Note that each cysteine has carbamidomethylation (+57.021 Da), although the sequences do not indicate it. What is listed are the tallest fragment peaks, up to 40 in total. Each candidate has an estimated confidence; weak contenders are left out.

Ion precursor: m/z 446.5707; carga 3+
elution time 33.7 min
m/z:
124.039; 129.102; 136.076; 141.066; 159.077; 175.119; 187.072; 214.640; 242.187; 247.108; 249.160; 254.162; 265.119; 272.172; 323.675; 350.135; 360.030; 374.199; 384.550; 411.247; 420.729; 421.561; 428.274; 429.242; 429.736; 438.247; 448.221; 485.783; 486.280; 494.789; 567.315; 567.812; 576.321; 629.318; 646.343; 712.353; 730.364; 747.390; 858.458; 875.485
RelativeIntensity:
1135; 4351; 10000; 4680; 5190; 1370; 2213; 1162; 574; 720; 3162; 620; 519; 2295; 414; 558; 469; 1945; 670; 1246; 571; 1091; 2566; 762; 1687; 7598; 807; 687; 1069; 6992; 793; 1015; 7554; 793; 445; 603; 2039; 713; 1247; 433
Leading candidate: GEYIKTW(diox)RPR (prob. 0.90)
Mods: dioxidation on W7; Calculated mass: 1336.6888 Da; Precursor error: +1.1 ppm; Explained intensity: 79%; Backbone bonds with an ion: 8 of 9; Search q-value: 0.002; Measured neutral mass: 1336.690 Da
Peak labels:
imm. Y	136.08
a2	159.08
y1	175.12
b2	187.07
y3(2+)	214.64
int(IK)	242.19
y2-H2O	254.16
y2	272.17
y4(2+)	323.68
b3	350.14
y5(2+)	374.20
y8(3+)	384.55
y3-NH3	411.25
y3	428.27
y6-H2O(2+)	429.24
y6-NH3(2+)	429.74
y6(2+)	438.25
int(KTW(diox))	448.22
y7-H2O(2+)	485.78
y7-NH3(2+)	486.28
y7(2+)	494.79
y8-H2O(2+)	567.32
y8-NH3(2+)	567.81
y8(2+)	576.32
y4-NH3	629.32
y4	646.34
y5-NH3	730.36
y5	747.39
y6-NH3	858.46
y6	875.49

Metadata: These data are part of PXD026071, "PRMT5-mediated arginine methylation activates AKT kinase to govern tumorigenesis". Sample organism: Homo sapiens. Sample conditions: strain: HEK293T; material: cells; genotype: HA-AKT1 overexpression; time: 48 h post transfection; extract: HA immunoprecipitation, AKT1 gel band. Proteins were digested with trypsin. Precursors were fragmented using HCD; instrument: Orbitrap Fusion Lumos.